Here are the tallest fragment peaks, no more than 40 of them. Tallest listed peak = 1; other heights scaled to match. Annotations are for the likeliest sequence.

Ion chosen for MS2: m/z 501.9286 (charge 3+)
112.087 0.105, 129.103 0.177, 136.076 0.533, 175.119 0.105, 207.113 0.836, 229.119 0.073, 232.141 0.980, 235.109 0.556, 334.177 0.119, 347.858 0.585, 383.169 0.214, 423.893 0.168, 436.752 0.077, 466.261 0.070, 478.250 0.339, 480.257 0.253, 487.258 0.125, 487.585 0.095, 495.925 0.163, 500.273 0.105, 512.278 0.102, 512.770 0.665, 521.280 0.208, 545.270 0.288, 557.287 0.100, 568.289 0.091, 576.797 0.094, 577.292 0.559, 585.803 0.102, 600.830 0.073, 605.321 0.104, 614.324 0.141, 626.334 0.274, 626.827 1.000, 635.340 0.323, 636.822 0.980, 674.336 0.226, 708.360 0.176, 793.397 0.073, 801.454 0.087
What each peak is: 112.087 imm. R-NH3, 136.076 imm. Y, 175.119 y1, 207.113 a2, 229.119 internal-VE, 232.141 y2, 235.109 b2, 334.177 b3, 423.893 y11(3+), 478.250 y12(3+), 480.257 b8(2+), 495.925 precursor-H2O(3+), 512.278 y9-H2O(2+), 512.770 y9-NH3(2+), 521.280 y9(2+), 545.270 y5, 576.797 y10-H2O(2+), 577.292 y10-NH3(2+), 585.803 y10(2+), 626.334 y11-H2O(2+), 626.827 y11-NH3(2+), 635.340 y11(2+), 636.822 b11(2+), 708.360 y12-NH3(2+)
Putative IDs: {"AYVEPSRRPTDGR": 0.99}
Modifications: none
Formula: C63H102N22O21
Bonds covered: 7 of 12
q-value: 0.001
Neutral mass: 1502.764 Da
Specificity: one end was not made by the enzyme

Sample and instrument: The sample originates from Desulfofundulus sp. TPOSR. Sample conditions: strain: TPOSR (DSM 110707); genome: GCF_011393055.1; material: cells; treatment: lactate (20 mM) as electron donor; time: mid-exponential phase. The proteins were cleaved with trypsin. The instrument was Orbitrap Exploris 480, and the fragmentation method was HCD.